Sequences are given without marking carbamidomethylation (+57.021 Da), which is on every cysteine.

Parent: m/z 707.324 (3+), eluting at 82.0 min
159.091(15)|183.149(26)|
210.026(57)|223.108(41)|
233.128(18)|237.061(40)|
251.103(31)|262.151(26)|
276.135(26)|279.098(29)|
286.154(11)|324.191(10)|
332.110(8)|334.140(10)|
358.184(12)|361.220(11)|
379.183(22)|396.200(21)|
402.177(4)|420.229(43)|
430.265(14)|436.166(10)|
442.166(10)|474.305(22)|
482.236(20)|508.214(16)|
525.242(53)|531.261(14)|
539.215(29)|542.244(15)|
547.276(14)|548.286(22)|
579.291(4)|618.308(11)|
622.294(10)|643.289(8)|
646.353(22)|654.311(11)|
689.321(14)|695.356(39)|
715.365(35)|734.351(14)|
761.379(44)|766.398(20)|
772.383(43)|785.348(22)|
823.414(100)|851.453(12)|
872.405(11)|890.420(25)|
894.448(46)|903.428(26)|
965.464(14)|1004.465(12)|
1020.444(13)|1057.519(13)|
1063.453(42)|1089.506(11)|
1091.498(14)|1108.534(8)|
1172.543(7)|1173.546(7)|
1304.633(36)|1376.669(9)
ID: SHK[+43.0058]EPYYDYAGAFQCLK (weak); alternatively [+43.0058]-SHKEPYYDYAGAFQCLK (weak)
Precursor neutral mass: 2118.950 Da
Peak identities, assuming the first: int(GAF) 276.135 | b3 396.200 | y3 420.229 | int(FQC) 436.166 | b4-NH3 508.214 | b4 525.242 | y4-NH3 531.261 | int(PYYD) 539.215 | y4 548.286 | b5 622.294 | y5 695.356 | y6 766.398 | y7 823.414 | y8 894.448 | y9 1057.519 | b8 1063.453 | y10 1172.543 | y10 iso1 1173.546

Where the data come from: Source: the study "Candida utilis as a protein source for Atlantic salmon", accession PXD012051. Sample organism: Salmo salar. The sample: material: blood plasma. For digestion, trypsin was used. Acquired on Q Exactive.